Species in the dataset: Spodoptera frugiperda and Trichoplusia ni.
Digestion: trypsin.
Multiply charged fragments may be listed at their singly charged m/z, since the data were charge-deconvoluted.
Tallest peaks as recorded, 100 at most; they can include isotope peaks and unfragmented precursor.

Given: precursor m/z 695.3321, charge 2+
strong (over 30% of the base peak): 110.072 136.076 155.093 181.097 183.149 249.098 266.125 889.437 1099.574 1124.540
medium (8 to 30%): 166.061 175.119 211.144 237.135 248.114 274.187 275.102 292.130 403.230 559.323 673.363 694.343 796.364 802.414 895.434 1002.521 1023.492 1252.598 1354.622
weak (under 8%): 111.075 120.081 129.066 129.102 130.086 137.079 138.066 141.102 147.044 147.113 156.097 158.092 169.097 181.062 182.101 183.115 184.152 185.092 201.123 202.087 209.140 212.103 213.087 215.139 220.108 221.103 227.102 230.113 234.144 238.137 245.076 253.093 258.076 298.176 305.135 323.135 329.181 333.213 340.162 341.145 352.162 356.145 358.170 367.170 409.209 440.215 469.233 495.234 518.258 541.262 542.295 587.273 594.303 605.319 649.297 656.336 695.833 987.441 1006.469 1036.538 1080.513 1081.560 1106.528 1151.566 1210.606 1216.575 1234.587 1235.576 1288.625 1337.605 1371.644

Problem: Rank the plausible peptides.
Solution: {"HQTQVFMDEVR": "confident"}

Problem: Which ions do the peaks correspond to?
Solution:
- H immonium, 110.072
- H immonium 13C, 111.075
- F immonium, 120.081
- y1-NH3, 158.092
- y1, 175.119
- internal QT-H2O, 212.103
- internal QT, 230.113
- internal DE, 245.076
- b2-H2O, 248.114
- b2-NH3, 249.098
- b2, 266.125
- y2, 274.187
- internal TQV, 329.181
- internal QTQ-H2O, 340.162
- internal QTQ, 358.170
- b3, 367.170
- y3, 403.230
- b4, 495.234
- y4, 518.258
- b5, 594.303
- y5, 649.297
- y6, 796.364
- y7, 895.434
- b8, 987.441
- y8-NH3, 1006.469
- y8, 1023.492
- y9-H2O, 1106.528
- y9, 1124.540
- y10-H2O, 1234.587
- y10-NH3, 1235.576
- y10, 1252.598

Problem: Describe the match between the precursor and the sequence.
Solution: m/z (calc) = 695.3326; error = -0.7 ppm.

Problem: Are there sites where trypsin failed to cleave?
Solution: No site was missed.

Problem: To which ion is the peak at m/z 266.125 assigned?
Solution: The peak at m/z 266.125 comes from b2, that is, the first 2 residues (HQ), charge 1+.

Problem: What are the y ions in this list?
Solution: y1, y2, y3, y4, y5, y6, y7, y8, y9 and y10.